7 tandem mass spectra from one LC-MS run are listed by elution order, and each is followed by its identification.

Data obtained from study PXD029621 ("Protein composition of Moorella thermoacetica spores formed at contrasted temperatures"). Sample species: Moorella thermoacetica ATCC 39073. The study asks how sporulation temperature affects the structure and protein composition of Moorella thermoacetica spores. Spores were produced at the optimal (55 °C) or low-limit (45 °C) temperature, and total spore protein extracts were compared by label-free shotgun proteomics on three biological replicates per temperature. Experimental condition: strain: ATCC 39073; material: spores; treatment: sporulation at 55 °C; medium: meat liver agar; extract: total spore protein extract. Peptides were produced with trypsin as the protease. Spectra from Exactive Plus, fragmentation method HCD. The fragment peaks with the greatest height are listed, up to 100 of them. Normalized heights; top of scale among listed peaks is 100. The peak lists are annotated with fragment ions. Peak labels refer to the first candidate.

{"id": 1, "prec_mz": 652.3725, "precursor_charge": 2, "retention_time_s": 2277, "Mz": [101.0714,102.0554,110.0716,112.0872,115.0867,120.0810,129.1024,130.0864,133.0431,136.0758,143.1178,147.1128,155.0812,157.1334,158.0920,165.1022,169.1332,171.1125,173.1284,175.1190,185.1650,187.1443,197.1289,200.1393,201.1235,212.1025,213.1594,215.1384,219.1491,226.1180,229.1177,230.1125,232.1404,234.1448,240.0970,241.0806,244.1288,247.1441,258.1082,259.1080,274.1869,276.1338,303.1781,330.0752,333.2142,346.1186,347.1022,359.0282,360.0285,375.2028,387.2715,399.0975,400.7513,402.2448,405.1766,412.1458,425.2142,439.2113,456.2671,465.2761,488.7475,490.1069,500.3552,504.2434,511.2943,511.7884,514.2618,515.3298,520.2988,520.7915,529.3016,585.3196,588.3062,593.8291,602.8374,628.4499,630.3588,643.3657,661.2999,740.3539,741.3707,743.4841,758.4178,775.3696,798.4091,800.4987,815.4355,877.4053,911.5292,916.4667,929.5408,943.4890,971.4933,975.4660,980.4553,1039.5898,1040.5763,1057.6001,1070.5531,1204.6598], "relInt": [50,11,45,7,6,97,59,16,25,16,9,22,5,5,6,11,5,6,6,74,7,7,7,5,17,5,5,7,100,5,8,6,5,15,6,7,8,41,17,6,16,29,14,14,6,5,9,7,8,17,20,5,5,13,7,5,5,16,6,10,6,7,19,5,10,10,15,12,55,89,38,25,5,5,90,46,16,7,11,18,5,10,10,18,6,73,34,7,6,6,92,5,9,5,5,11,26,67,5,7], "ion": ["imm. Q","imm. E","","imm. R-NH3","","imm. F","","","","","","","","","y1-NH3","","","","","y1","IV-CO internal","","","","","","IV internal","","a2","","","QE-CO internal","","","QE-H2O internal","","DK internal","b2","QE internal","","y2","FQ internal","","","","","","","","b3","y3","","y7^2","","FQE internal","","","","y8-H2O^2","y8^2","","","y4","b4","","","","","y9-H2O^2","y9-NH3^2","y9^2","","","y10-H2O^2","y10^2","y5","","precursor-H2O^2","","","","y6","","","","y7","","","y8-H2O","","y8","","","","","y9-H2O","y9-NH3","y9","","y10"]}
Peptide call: VFQEGDKLIVR (0.99)
Error: +0.7 ppm; Intensity explained: 63%; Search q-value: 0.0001; Order not shown by the fragments: none

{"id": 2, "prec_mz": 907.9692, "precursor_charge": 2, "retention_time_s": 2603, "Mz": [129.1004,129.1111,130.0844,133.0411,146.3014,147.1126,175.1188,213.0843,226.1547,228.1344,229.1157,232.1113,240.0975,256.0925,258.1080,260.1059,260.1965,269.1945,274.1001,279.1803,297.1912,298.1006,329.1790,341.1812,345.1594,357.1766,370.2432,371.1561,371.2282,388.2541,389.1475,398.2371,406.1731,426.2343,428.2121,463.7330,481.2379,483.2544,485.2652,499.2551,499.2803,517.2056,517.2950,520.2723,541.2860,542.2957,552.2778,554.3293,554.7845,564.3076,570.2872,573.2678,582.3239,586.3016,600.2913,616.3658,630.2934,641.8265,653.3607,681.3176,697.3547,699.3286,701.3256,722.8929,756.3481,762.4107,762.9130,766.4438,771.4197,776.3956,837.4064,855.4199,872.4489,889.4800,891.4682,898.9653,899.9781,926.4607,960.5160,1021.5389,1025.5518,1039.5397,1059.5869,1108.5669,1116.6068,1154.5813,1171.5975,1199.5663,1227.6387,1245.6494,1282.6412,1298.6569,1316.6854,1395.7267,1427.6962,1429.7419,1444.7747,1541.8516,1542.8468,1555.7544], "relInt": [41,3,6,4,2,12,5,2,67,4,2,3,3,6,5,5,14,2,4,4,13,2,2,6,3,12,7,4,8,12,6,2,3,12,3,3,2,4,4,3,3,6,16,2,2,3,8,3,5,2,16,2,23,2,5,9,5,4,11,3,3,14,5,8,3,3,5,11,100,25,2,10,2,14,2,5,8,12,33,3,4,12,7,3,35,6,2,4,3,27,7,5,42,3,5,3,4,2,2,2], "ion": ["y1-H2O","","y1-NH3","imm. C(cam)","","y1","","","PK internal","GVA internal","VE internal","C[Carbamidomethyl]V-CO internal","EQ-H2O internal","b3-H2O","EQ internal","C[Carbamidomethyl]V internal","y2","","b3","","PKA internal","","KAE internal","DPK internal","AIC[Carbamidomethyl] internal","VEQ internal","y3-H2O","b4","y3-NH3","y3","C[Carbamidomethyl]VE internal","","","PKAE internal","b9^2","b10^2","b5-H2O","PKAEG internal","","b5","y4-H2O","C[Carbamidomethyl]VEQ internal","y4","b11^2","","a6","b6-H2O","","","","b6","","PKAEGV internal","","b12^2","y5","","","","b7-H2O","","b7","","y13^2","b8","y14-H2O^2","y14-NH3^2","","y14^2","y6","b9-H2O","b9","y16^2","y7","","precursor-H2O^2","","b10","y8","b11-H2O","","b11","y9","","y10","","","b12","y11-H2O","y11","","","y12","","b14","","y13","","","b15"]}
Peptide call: ASDPKAEGVAIC[Carbamidomethyl]VEQIK (0.99)
Error: -0.3 ppm; Intensity explained: 85%; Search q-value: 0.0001; Order not shown by the fragments: S2-D3

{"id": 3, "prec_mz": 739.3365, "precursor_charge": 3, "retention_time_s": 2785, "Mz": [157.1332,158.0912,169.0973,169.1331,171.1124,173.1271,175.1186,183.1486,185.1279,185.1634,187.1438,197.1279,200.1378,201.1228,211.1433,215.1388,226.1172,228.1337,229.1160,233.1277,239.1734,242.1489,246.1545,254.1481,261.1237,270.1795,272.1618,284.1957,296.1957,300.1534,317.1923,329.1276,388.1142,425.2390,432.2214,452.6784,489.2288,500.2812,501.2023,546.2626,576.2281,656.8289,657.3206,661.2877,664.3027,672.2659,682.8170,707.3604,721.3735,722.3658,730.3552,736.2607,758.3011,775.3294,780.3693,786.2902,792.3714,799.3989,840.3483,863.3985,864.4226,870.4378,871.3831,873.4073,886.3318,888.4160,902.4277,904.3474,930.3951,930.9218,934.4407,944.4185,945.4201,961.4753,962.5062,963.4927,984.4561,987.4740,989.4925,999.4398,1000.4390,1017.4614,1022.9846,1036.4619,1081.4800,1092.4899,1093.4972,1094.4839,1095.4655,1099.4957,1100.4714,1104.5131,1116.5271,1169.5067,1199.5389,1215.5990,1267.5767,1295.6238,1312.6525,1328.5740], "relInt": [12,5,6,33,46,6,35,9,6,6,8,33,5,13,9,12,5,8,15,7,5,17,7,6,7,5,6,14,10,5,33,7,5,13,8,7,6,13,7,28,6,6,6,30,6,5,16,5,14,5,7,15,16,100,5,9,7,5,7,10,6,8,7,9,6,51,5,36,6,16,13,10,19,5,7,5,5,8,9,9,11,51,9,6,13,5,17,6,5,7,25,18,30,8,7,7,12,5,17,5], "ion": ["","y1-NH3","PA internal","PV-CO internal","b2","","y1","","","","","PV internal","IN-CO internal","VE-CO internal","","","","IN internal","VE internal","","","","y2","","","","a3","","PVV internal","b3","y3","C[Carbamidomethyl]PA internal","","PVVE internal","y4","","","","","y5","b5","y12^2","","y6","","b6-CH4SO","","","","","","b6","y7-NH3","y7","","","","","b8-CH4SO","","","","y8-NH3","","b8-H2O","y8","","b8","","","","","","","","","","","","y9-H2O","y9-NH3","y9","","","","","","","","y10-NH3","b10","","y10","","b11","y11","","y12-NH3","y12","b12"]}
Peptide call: GLEEM[Oxidation]C[Carbamidomethyl]PAPVVEINDNDAAR (0.99)
Error: -0.4 ppm; Intensity explained: 61%; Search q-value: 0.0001; Order not shown by the fragments: G1-L2, E4-M5, P7-A8

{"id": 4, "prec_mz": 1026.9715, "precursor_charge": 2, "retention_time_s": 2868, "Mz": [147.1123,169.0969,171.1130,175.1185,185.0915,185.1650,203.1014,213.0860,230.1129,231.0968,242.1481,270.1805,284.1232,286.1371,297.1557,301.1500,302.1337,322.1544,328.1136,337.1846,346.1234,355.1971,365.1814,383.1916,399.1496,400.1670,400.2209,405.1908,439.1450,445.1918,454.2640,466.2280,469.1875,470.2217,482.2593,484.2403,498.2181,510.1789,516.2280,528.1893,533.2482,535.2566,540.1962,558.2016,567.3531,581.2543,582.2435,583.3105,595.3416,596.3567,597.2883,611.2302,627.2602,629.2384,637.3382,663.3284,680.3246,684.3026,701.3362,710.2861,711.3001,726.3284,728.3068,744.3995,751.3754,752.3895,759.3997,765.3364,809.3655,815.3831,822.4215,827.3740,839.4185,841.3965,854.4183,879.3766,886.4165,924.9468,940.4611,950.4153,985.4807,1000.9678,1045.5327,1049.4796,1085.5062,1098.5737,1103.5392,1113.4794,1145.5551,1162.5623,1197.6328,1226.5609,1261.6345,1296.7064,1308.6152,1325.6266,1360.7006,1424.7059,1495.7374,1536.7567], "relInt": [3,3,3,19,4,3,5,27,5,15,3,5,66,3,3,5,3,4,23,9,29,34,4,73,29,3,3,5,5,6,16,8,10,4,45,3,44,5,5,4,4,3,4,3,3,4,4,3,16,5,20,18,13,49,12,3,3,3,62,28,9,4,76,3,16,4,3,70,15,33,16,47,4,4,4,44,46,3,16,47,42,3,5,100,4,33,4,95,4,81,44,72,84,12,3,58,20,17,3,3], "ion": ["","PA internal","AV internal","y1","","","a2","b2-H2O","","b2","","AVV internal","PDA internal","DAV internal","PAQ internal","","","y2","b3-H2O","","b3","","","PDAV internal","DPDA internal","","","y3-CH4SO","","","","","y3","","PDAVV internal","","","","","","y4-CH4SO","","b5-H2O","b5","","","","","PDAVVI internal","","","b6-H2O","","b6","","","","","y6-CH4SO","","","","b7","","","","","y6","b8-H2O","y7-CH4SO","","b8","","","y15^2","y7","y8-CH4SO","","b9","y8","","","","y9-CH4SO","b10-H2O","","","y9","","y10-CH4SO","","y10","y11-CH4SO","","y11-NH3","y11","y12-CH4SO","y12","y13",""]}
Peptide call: TEDPDAVVIYANPAQM[Oxidation]M[Oxidation]R (0.99)
Error: -0.4 ppm; Intensity explained: 75%; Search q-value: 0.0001; Order not shown by the fragments: T1-E2, P4-D5, P13-Q15

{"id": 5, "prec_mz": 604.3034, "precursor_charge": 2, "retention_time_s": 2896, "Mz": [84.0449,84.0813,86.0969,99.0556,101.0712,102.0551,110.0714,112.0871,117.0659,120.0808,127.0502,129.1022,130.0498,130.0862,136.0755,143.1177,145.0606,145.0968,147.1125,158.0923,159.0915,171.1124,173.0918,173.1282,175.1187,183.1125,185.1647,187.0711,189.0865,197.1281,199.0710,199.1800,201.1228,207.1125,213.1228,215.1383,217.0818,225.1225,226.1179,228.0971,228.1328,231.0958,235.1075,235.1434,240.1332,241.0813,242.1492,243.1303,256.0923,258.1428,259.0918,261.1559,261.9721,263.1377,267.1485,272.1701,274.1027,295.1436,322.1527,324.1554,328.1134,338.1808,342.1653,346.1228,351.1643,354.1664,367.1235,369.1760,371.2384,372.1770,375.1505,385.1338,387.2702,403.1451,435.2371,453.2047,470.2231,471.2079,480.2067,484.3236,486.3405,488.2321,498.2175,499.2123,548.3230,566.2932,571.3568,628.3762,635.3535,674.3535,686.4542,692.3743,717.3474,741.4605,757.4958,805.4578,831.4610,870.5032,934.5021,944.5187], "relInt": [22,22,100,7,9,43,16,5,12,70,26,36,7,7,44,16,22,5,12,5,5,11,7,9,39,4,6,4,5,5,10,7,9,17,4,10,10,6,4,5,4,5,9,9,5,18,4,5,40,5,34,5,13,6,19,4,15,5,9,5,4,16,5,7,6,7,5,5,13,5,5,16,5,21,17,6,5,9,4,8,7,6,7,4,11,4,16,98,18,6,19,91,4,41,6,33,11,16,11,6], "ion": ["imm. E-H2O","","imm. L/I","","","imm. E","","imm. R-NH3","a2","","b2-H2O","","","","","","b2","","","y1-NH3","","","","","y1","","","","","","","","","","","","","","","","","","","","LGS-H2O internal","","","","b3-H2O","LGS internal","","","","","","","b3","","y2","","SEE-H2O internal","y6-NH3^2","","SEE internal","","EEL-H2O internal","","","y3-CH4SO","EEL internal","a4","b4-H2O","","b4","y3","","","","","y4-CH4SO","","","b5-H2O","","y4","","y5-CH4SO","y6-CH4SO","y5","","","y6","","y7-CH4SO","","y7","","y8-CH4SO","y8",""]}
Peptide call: GSEELGSILM[Oxidation]R (0.99)
Error: +0.7 ppm; Intensity explained: 55%; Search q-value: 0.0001; Order not shown by the fragments: G1-S2

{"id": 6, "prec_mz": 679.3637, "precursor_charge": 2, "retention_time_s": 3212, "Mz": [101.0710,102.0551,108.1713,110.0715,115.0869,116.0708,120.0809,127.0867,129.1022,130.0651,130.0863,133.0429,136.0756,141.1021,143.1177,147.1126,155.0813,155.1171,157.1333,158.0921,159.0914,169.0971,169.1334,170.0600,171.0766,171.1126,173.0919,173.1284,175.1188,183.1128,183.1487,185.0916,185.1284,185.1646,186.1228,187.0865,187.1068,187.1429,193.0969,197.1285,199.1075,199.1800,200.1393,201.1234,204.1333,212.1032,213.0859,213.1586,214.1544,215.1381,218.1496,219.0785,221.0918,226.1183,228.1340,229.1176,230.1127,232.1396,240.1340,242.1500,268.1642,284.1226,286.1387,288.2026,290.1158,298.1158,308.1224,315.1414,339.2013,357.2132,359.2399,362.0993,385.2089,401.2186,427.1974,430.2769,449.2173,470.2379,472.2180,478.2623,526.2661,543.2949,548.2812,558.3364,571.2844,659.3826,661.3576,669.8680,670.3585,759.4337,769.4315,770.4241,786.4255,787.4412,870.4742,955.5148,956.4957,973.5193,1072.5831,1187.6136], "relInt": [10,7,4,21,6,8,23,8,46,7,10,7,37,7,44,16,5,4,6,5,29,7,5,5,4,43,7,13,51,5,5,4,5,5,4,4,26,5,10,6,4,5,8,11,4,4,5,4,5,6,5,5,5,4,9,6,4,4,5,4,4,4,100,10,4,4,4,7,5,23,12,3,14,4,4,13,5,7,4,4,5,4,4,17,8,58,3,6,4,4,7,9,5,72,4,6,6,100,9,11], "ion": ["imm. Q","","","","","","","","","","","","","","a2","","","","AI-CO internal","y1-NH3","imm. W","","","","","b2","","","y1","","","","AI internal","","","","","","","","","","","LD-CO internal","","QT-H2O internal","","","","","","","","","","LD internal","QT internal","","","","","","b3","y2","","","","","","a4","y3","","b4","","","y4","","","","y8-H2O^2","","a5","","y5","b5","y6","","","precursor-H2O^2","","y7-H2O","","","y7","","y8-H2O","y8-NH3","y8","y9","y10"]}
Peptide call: GLDVWQTQAAIR (0.99)
Error: -1.6 ppm; Intensity explained: 57%; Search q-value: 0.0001; Order not shown by the fragments: G1-L2

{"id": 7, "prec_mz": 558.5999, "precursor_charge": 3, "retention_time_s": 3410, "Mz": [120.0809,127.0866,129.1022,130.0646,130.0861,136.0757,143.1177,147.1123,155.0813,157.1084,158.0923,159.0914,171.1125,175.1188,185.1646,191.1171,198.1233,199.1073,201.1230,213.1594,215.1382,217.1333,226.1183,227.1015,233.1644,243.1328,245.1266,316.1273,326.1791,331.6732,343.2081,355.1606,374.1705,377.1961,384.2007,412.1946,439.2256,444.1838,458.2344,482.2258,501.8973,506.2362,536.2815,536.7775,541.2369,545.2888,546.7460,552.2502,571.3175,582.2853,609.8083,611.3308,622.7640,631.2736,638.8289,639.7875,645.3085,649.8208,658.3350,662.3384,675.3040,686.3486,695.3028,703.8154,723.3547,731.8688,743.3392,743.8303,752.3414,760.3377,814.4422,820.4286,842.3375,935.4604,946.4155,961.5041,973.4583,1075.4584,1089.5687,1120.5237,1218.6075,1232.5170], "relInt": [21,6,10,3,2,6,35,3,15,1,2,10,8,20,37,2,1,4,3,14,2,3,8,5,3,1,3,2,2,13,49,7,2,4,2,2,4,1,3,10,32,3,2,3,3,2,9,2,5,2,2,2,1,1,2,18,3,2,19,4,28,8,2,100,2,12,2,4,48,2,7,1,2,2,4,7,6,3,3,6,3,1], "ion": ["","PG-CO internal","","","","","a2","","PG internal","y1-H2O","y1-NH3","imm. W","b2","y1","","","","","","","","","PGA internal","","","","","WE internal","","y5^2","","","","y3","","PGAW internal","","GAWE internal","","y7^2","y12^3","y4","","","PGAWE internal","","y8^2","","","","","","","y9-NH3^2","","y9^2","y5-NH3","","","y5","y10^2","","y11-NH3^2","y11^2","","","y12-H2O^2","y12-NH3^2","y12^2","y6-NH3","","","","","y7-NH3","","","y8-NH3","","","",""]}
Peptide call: GLPGAWEWDREMAR (0.99)
Error: -0.1 ppm; Intensity explained: 58%; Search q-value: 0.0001; Order not shown by the fragments: G1-L2, W8-D9, M12-A13